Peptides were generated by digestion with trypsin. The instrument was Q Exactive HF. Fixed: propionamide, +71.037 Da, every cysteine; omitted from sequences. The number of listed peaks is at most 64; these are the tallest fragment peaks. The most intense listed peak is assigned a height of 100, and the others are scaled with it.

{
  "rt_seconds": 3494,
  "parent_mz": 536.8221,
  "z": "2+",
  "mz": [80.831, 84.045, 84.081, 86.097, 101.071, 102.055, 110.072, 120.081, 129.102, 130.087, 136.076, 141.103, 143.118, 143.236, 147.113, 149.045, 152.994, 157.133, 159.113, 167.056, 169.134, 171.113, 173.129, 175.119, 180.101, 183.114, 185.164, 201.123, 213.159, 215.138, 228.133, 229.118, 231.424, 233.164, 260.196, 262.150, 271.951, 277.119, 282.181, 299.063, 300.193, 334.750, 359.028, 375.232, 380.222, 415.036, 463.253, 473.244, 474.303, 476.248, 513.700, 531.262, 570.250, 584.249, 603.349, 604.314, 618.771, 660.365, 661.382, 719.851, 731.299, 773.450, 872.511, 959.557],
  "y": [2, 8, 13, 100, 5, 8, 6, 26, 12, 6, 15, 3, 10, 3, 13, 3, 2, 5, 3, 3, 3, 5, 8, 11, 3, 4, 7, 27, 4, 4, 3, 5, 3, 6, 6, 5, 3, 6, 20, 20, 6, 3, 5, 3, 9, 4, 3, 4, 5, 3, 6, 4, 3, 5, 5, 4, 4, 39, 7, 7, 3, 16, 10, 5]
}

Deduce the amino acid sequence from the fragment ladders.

With a charge of 2+, the precursor at m/z 536.8221 amounts to 1071.630 Da as a neutral molecule.

The y-ion series, read from the C-terminus, with a start of 19.018 (water plus a proton):
y1 175.119: +156.101 = R
y2 262.150: +87.031 = S
y3 375.232: +113.082 = L/I
y4 474.303: +99.071 = V
y5 603.349: +129.046 = E
y6 660.365: +57.016 = G
y7 773.450: +113.085 = L/I
y8 872.511: +99.061 = V
y9 959.557: +87.046 = S
The whole peptide (MH+) lies 113.08 above the last y ion, matching L/I

b series, read from the N-terminus, beginning at a proton (1.007):
b2 201.123: +200.116 = tentatively L/I + S, or T + V, order unknown
b3 300.193: +99.070 = V

Sequence matched: LSVIGEVLSR (theoretical mass 1071.629 Da). Note that the steps do not separate L from I.

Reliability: secure, 99%
Peaks accounted for: 84.045 [E-H2O immonium]; 86.097 [L/I immonium]; 102.055 [E immonium]; 143.118 [IG-CO internal]; 171.113 [IG internal]; 173.129 [a_2+]; 175.119 [y_1+]; 183.114 [b_2-H2O+]; 185.164 [VI-CO internal]; 201.123 [b_2+]; 213.159 [VI internal]; 229.118 [EV internal]; 262.150 [y_2+]; 282.181 [b_3-H2O+]; 300.193 [b_3+]; 375.232 [y_3+]; 474.303 [y_4+]; 603.349 [y_5+]; 660.365 [y_6+]; 773.450 [y_7+]; 872.511 [y_8+]; 959.557 [y_9+]